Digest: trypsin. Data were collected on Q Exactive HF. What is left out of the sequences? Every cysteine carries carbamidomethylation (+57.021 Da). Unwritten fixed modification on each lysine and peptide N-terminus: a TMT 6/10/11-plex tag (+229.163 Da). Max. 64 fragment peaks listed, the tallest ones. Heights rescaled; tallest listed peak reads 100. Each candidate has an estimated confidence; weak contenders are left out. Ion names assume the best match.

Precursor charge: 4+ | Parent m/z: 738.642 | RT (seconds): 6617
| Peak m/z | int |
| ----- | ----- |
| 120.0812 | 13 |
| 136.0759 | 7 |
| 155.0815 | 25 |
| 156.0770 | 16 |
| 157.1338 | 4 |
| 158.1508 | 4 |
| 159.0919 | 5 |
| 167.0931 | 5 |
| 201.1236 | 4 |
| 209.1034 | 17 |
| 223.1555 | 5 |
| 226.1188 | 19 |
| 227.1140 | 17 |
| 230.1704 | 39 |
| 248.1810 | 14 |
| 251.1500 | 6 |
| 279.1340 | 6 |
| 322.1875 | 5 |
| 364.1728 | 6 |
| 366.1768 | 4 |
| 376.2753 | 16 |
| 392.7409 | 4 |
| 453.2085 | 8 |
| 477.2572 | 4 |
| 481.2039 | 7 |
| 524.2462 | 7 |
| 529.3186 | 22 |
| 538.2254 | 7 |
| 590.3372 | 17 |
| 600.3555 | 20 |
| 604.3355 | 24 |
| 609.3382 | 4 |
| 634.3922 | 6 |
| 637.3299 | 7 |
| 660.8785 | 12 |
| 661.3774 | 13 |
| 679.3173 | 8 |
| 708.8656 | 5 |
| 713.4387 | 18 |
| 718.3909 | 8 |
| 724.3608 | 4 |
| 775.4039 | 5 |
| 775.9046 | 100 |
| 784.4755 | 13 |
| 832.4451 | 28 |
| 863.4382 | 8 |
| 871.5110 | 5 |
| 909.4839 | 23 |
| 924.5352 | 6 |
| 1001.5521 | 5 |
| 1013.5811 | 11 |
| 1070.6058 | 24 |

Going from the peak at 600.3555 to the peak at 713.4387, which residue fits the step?
For a gap of 113.0832, the match is leucine or isoleucine (L/I), with residue mass 113.0841.

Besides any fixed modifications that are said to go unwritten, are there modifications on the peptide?
Nope.

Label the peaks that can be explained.
ion	m/z
b14²⁺	775.9046
tag ion	230.1704
b15²⁺	832.4451
int(PG)	155.0815
b10	1070.6058
b11²⁺	604.3355
b17²⁺	909.4839
b3	529.3186
b4	600.3555
int(PGA)	226.1188
b5	713.4387
y2-H2O	209.1034
y2	227.1140
y1	156.0770
b6	784.4755
b12²⁺ isotope	661.3774
b12²⁺	660.8785
b9	1013.5811
y6	679.3173
b13²⁺	718.3909
y8	863.4382
int(SDLH)	453.2085
int(HLDD)	481.2039
y3	364.1728
int(HL)	251.1500
b8-H2O	924.5352
int(HL-CO)	223.1555
b7	871.5110
b19²⁺	1001.5521
int(LHA)	322.1875
y4	477.2572
int(HLD)	366.1768
int(LS)	201.1236

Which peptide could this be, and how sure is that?
IADALASAAGHLDDLPGALSALSDLHAH (confidence 0.99)